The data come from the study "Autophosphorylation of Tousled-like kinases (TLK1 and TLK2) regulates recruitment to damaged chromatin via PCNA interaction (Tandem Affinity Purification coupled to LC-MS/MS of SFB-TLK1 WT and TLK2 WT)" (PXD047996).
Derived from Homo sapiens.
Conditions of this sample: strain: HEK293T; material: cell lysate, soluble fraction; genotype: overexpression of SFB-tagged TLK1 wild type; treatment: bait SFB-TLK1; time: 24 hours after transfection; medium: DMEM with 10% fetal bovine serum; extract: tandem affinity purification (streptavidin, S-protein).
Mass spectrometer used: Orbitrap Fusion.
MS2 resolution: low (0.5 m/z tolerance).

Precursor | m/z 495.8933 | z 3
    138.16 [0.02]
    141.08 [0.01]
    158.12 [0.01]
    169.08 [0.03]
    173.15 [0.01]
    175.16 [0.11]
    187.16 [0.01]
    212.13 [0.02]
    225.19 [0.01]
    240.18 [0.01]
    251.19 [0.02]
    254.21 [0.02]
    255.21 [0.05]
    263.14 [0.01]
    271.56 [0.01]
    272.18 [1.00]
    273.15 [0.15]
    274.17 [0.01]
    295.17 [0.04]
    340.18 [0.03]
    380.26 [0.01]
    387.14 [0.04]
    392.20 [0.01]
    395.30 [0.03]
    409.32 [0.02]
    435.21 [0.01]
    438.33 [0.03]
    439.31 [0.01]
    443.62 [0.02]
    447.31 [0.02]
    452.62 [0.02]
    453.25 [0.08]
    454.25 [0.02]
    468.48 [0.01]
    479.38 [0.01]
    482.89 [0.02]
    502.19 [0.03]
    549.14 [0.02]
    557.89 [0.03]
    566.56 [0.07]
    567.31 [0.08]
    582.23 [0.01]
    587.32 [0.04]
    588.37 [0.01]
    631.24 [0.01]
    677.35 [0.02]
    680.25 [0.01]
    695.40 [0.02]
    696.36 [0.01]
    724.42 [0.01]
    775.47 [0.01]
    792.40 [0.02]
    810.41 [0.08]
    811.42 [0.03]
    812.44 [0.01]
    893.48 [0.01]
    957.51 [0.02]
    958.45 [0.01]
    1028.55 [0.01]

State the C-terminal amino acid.
Arginine, i.e. R.

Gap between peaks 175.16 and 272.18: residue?
The match is proline (P): gap 97.02, residue mass 97.05.

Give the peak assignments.
  175.16 y1 +R
  272.18 y2 +P
  587.32 y5 +SLD
  453.25 y12^3
  254.21 y2-18
  255.21 y2-17
  169.08 b2-18
  502.19 b5-18
  588.37 y5+i

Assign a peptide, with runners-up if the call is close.
* EGAM(ox)DELHSLDPR (prob. 0.99)

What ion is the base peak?
The identity of the m/z 272.18 peak is y2: the last 2 residues (PR), charge 1+.

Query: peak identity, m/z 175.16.
The peak at m/z 175.16 belongs to y1, i.e. the last residue (R), charge 1+.

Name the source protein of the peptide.
Serine/threonine-protein kinase tousled-like 1 (TLK1, Q9UKI8), residues 46 to 58.

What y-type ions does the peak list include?
y1, y2, y5 and y12.